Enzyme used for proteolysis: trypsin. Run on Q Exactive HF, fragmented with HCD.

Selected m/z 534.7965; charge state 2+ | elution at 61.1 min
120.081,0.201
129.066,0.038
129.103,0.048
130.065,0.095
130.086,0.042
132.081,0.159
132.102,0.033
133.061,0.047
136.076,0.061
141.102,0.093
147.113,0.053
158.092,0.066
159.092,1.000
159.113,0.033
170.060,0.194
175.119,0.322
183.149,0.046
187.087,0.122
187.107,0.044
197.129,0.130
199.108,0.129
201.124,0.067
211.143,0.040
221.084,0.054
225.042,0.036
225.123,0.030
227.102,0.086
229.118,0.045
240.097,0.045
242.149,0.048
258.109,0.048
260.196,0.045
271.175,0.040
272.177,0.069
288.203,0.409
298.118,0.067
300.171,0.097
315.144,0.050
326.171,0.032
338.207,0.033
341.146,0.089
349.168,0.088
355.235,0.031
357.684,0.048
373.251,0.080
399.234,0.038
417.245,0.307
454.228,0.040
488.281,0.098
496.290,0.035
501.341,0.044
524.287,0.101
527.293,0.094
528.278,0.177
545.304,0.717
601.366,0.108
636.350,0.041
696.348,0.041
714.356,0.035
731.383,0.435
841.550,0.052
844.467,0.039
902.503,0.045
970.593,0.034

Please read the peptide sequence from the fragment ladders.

Precursor m/z = 534.7965, charge = 2+, neutral mass = 1067.578 Da.

The y-ion series, read from the C-terminus, with a start of 19.018 (water plus a proton):
y1 175.119: +156.101 = R
y2 288.203: +113.084 = L/I
y3 417.245: +129.042 = E
y4 545.304: +128.059 = Q
y5 731.383: +186.079 = W
y6 844.467: +113.084 = L/I
Step from the final y ion to the whole peptide (MH+): 224.12 = a stretch that the mass alone does not identify

Stepping through the b ions from the N-terminus, beginning from a proton (1.007):
b 225.123: +224.116 = a stretch that the mass alone does not identify
b 338.207: +113.084 = L/I
b 524.287: +186.080 = W

These steps get as far as <gap 224.116>LWQELR, leaving the gaps open. L = Leu or Ile.

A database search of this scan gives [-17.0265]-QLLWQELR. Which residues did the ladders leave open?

224.116: [-17.0265]-QL, 224.116 by calculation
The whole peptide comes to 1067.576 Da, against 1067.578 measured.

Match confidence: very high, 99%
What each peak is:
158.09	y1-NH3
159.09	immonium W
175.12	y1
197.13	a2
225.12	b2
240.10	int. QE-H2O
258.11	int. QE
271.18	y2-NH3
272.18	int. LW-CO
288.20	y2
300.17	int. LW
315.14	int. WQ
338.21	b3
357.68	y5-NH3^2
399.23	y3-H2O
417.25	y3
496.29	a4
524.29	b4
527.29	y4-H2O
528.28	y4-NH3
545.30	y4
714.36	y5-NH3
731.38	y5
844.47	y6